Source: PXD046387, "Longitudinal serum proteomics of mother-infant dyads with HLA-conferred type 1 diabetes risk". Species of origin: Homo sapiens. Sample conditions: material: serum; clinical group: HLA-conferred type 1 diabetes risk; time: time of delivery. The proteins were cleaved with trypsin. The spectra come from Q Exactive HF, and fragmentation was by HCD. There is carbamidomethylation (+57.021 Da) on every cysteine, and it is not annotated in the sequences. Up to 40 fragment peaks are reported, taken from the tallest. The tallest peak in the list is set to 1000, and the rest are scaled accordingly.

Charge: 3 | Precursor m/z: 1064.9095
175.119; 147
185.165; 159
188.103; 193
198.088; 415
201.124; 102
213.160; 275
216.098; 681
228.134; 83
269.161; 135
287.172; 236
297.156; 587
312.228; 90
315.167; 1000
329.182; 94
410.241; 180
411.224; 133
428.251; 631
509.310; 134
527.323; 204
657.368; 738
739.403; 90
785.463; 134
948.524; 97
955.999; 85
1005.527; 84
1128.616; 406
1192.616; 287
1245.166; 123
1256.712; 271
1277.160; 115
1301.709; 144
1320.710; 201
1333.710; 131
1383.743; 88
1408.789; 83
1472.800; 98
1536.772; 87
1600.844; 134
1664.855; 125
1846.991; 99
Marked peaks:
y1	175.119
int VL-CO	185.165
a2	188.103
b2-H2O	198.088
int TV	201.124
int VL	213.160
b2	216.098
int LN	228.134
a3	287.172
b3-H2O	297.156
int VLV	312.228
b3	315.167
int LNT	329.182
b4-H2O	410.241
b4-NH3	411.224
b4	428.251
b5-H2O	509.310
b5	527.323
y6	657.368
y7	785.463
y8	948.524
y16^2	955.999
y17^2	1005.527
y10-CH4SO	1128.616
y10	1192.616
y22-CH4SO^2	1245.166
y11-CH4SO	1256.712
y22^2	1277.160
y23-CH4SO^2	1301.709
y11	1320.710
y23^2	1333.710
y13	1536.772
y14-CH4SO	1600.844
y14	1664.855
y16-CH4SO	1846.991
Possible sequences:
* NTVLVLNTQSLVFVQTDKPM(ox)YKPGQTVR | 99%
Mass error: +1.7 ppm
Share of listed intensity explained: 95%
Bonds covered: 15 of 27
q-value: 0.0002
Species: Homo sapiens
Measured neutral mass: 3191.707 Da
Residues whose order the peaks leave open: N1-T2, N7-L11, F13-V14, T16-D17, P19-M20, P23-V27